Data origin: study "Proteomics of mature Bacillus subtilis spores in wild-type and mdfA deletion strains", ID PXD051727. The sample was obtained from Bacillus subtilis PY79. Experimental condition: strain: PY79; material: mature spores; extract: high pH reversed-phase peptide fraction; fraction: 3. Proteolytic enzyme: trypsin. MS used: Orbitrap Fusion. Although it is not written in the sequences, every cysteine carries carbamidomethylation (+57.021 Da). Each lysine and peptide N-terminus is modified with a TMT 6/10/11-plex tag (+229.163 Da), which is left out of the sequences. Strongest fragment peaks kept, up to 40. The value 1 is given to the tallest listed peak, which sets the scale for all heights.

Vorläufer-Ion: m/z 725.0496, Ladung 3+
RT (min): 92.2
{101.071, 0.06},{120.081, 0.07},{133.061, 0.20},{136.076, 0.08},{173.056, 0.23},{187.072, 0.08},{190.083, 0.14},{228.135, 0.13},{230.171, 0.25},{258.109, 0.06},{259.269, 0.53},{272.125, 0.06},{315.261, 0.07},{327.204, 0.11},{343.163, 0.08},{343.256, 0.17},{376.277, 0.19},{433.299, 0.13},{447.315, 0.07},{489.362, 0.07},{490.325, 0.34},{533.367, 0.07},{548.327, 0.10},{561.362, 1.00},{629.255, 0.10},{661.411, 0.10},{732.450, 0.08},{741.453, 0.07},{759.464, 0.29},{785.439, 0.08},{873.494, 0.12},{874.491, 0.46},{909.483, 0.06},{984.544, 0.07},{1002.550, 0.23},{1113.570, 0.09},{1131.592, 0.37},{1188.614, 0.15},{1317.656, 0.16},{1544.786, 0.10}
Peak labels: immonium Q at 101.071 | immonium F at 120.081 | y1+ at 133.061 | y2-NH3+ at 173.056 | int. EG at 187.072 | y2+ at 190.083 | int. QV at 228.135 | intact tag at 230.171 | int. QE at 258.109 | a1+ at 315.261 | int. VIN at 327.204 | b1+ at 343.256 | b2+ at 490.325 | a3+ at 533.367 | b3+ at 561.362 | b5-H2O+ at 741.453 | b5+ at 759.464 | b6+ at 874.491 | b7-H2O+ at 984.544 | b7+ at 1002.550 | b8+ at 1131.592 | b9+ at 1188.614 | b10+ at 1317.656 | b12+ at 1544.786
Sequence: IFAPTDQEGEQVINVIGN
Probability: 0.99
Modifications: only the fixed ones | Formula: C93[13C]4H154N23[15N]O32 | Matched intensity: 72% | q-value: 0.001 | Protein match: DNA-directed RNA polymerase subunit beta (rpoB, P37870) | Taxon: Bacillus subtilis | Cleavage: one end was not made by the enzyme